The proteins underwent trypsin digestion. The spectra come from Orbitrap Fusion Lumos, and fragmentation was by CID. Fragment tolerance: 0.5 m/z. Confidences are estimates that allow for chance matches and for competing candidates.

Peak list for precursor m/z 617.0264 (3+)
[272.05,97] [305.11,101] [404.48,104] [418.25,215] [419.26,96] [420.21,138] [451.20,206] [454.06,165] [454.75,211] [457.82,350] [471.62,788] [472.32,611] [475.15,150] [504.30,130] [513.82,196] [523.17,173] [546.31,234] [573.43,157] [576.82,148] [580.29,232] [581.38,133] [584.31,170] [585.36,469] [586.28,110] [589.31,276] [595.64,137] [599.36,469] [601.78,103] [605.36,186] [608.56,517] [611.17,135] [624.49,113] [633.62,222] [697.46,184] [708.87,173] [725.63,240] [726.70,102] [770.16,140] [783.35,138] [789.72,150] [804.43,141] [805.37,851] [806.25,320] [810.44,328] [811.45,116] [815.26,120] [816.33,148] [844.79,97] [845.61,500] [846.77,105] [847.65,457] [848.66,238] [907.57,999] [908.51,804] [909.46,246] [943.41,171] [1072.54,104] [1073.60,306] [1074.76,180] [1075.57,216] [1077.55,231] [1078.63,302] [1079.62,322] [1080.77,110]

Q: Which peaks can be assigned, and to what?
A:
  272.05 y2
  451.20 a2
  454.75 y8++
  457.82 y12+++
  471.62 b6++
  576.82 b8++
  580.29 b3
  584.31 y5
  611.17 precursor-H2O+++
  624.49 b9-H2O++
  633.62 b9++
  697.46 y6
  725.63 b11++
  789.72 b12++
  805.37 b5
  806.25 b5 iso1
  810.44 y7
  811.45 y7 iso1
  907.57 y8

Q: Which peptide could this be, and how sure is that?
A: (+304.21)-SSTPQHPLLLAQPR
Confidence in the match: high, 99%

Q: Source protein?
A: Histone-lysine N-methyltransferase, H3 lysine-79 specific (DOT1L, Q8TEK3), residues 982 to 995.

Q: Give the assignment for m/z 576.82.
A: m/z 576.82 = b8++; the first 8 residues (SSTPQHPL), charge 2+.